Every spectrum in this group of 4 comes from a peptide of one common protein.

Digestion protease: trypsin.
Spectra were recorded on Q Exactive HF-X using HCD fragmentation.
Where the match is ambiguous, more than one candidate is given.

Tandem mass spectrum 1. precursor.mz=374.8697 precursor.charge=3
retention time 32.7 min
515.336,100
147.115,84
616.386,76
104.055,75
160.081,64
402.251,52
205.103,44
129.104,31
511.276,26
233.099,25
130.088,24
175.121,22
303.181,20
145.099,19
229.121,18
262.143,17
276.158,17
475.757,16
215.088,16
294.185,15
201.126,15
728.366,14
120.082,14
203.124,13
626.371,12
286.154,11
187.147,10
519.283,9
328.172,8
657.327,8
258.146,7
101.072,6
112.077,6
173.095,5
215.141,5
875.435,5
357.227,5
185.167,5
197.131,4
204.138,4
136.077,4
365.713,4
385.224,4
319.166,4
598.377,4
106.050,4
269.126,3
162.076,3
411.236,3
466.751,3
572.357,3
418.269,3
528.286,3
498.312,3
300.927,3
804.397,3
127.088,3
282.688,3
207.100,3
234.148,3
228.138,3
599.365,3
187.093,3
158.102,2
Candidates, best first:
1. TAERLEEFK	0.99
Marked peaks: imm F at 120.082; y1-H2O at 129.104; y1-NH3 at 130.088; a2 at 145.099; y1 at 147.115; b2 at 173.095; y2 at 294.185; y6^2 at 411.236; y7-H2O^2 at 466.751; y7^2 at 475.757; y8^2 at 511.276; int(ERLE) at 528.286

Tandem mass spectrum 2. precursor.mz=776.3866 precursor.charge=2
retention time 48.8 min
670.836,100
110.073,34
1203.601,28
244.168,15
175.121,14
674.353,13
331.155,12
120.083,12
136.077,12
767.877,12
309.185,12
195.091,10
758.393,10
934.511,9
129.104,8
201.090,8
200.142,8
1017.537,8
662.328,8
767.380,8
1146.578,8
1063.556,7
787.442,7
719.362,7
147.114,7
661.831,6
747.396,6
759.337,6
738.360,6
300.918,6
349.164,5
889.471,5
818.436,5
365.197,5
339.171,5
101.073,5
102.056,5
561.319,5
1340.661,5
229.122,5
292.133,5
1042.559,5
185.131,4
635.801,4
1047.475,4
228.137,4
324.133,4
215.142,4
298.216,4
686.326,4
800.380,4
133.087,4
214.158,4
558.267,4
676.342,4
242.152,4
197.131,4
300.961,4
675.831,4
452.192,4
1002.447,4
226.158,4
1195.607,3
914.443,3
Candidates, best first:
1. NPHGEQAAWSWLR	0.99
Marked peaks: imm Q at 101.073; imm E at 102.056; imm H at 110.073; y1 at 175.121; int(HG) at 195.091; int(HGE) at 324.133; b3-H2O at 331.155; b3 at 349.164; int(HGEQ) at 452.192; y4 at 561.319; y11-H2O^2 at 661.831; y11-NH3^2 at 662.328; y11^2 at 670.836; y12^2 at 719.362; y5 at 747.396; precursor-H2O^2 at 767.380; precursor-NH3^2 at 767.877; y6 at 818.436; y7 at 889.471; y8 at 1017.537; y9 at 1146.578; y10 at 1203.601; y11 at 1340.661

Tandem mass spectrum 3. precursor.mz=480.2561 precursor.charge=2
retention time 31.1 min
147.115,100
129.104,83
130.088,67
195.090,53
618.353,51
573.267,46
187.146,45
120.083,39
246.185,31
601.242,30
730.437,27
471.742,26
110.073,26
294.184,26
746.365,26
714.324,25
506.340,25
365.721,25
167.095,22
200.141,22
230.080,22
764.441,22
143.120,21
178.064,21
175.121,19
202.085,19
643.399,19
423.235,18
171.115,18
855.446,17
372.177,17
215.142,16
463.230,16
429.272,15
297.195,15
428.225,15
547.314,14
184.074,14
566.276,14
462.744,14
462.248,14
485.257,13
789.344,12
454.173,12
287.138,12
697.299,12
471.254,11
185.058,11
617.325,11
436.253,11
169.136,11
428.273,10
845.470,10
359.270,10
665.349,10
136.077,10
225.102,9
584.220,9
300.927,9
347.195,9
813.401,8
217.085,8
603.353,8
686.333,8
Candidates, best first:
1. NDSHFIVK	0.99
Marked peaks: imm H at 110.073; imm F at 120.083; y1-H2O at 129.104; y1-NH3 at 130.088; y1 at 147.115; a2 at 202.085; int(SH) at 225.102; b2 at 230.080; y2 at 246.185; y3 at 359.270; y6^2 at 365.721; y7^2 at 423.235; b4 at 454.173; precursor-H2O^2 at 471.254; precursor-NH3^2 at 471.742; int(SHFI) at 485.257; y4 at 506.340; b5-NH3 at 584.220; b5 at 601.242; y5 at 643.399; a6 at 686.333; b6-NH3 at 697.299; b6 at 714.324; y6 at 730.437; b7 at 813.401; y7 at 845.470

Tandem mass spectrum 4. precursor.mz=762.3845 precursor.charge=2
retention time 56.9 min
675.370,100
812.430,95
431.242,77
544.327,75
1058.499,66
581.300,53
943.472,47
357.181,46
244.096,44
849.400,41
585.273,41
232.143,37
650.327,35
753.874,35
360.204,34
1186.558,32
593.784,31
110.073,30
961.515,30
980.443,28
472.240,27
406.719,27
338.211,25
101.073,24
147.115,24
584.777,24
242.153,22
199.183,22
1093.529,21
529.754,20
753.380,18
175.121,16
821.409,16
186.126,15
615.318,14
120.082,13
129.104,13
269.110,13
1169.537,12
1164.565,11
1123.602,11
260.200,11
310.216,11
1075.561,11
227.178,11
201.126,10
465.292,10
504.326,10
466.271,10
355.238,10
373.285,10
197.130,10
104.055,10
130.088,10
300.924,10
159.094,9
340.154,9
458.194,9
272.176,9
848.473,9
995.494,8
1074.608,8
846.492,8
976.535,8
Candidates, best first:
1. [Gln->pyro-Glu]-QIIQDMHMLAQGR	0.99
Marked peaks: imm Q at 101.073; imm M at 104.055; imm H at 110.073; y1 at 175.121; a2 at 197.130; int(II-CO) at 199.183; int(II) at 227.178; y2 at 232.143; int(IQ) at 242.153; int(QD) at 244.096; int(MH) at 269.110; a3 at 310.216; b3 at 338.211; int(IIQ) at 355.238; int(IQD) at 357.181; y3 at 360.204; y7^2 at 406.719; y4 at 431.242; b4 at 466.271; y8^2 at 472.240; y9^2 at 529.754; y5 at 544.327; b5 at 581.300; y10-H2O^2 at 584.777; y10-NH3^2 at 585.273; y10^2 at 593.784; y11^2 at 650.327; y6 at 675.370; precursor-H2O^2 at 753.380; precursor-NH3^2 at 753.874; y7 at 812.430; a7 at 821.409; b7 at 849.400; y8 at 943.472; b8 at 980.443; y9 at 1058.499; b9 at 1093.529; b10 at 1164.565; y10-NH3 at 1169.537; y10 at 1186.558

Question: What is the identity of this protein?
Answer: Aminopeptidase (KII88_07135, A0AB35G084, Leuconostoc gelidum).

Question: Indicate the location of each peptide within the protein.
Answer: NDSHFIVK (514-521), QIIQDMHMLAQGR (544-556), NPHGEQAAWSWLR (749-761), TAERLEEFK (790-798).

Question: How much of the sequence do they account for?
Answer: That is 43 of 843 residues, so 5%.